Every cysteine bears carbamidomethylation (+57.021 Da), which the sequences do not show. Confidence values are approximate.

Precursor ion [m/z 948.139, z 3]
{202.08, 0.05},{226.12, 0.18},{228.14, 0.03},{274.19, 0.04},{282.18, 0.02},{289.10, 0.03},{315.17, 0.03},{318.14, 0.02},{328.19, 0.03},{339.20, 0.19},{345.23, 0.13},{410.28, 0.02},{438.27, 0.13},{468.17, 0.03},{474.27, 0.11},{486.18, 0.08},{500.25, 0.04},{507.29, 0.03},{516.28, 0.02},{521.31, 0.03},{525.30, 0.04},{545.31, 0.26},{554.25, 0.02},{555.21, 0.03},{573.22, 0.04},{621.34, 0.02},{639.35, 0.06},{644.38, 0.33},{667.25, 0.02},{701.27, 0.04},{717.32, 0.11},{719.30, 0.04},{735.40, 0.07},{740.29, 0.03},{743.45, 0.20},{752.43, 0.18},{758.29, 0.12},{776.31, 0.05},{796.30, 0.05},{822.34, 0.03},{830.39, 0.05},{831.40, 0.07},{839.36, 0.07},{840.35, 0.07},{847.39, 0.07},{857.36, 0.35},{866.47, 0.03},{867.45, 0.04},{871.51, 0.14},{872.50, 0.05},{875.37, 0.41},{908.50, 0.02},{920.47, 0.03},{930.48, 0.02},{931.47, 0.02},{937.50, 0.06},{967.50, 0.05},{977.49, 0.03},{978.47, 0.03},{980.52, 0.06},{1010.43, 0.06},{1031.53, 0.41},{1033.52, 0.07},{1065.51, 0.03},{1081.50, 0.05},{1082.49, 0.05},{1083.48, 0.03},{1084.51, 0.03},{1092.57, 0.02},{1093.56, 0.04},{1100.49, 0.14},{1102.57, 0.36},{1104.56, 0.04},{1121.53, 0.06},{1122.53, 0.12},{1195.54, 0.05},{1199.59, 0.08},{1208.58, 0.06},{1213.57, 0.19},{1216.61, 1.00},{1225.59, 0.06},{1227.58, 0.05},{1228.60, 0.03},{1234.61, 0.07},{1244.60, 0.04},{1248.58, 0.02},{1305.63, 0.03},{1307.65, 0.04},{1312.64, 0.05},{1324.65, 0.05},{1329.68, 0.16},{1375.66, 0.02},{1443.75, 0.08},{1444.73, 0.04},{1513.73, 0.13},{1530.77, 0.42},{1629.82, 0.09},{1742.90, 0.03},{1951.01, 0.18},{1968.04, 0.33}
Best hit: EGTDTSQGVPQLVSNINACQVVAEAVR
Est. probability: 0.99
Other candidates: nothing close
Modified residues: only the fixed ones
Cleavages seen: 18 of 26
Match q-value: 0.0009
Taxon: Danio rerio
Neutral mass: 2841.395 Da
Order taken from the database: E1-Q7, P10-Q11, V26-R27
Fragment matches: 202.08 -> internal-SN | 226.12 -> internal-PQ | 228.14 -> internal-NI | 274.19 -> y2 | 289.10 -> internal-CQ | 315.17 -> internal-SNI | 339.20 -> internal-PQL | 345.23 -> y3 | 438.27 -> internal-VPQL | 474.27 -> y4 | 486.18 -> b5-H2O | 516.28 -> y9^2+ | 525.30 -> internal-PQLVS | 545.31 -> y5 | 573.22 -> b6-H2O | 639.35 -> internal-PQLVSN | 644.38 -> y6 | 701.27 -> b7-H2O | 719.30 -> b7 | 743.45 -> y7 | 758.29 -> b8-H2O | 776.31 -> b8 | 857.36 -> b9-H2O | 871.51 -> y8 | 875.37 -> b9 | 1031.53 -> y9 | 1082.49 -> b11-H2O | 1083.48 -> b11-NH3 | 1100.49 -> b11 | 1102.57 -> y10 | 1195.54 -> b12-H2O | 1199.59 -> y11-NH3 | 1213.57 -> b12 | 1216.61 -> y11 | 1312.64 -> b13 | 1329.68 -> y12 | 1443.75 -> y13 | 1513.73 -> b15 | 1530.77 -> y14 | 1629.82 -> y15 | 1742.90 -> y16 | 1951.01 -> y18-NH3 | 1968.04 -> y18

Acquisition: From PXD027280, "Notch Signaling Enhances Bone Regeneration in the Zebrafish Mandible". Origin (species): Danio rerio. Experimental condition: material: regenerating mandible tissue. Protease used: trypsin. The instrument used was Q Exactive HF. Processing: isotope clusters collapsed and converted to charge 1; other peaks left as measured.